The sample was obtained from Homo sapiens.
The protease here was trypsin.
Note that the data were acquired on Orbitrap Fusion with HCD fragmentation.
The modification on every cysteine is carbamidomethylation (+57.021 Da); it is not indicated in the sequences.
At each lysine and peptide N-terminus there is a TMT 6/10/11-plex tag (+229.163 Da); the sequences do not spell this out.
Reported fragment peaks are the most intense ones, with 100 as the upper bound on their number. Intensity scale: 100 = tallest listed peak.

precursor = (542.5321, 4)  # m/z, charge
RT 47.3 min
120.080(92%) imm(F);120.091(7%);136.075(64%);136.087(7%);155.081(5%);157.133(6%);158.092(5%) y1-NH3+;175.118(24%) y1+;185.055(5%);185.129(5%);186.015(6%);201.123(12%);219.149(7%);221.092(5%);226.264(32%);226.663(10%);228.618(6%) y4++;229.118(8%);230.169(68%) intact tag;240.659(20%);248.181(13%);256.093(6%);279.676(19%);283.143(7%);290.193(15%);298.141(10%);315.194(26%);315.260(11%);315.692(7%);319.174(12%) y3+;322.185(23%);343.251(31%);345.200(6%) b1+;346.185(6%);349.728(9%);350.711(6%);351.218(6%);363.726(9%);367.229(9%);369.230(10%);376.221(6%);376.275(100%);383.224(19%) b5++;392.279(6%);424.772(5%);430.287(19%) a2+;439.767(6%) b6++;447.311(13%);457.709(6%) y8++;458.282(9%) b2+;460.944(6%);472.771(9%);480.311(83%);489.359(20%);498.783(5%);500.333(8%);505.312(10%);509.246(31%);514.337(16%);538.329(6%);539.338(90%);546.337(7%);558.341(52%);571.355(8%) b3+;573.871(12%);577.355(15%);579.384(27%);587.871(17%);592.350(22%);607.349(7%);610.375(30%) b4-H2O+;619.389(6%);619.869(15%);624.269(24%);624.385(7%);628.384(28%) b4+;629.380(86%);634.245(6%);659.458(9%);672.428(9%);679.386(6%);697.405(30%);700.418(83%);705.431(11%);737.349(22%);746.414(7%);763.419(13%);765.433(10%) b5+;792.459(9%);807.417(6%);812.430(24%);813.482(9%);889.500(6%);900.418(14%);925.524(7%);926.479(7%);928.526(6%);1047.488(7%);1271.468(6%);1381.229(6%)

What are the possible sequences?
DLIGHIVEFSQDQHGSR (high)

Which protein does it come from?
Pumilio homolog 2 (PUM2, Q8TB72), residues 726 to 742.

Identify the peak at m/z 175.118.
m/z 175.118 is identified as y1+, representing the last residue (R), charge 1+.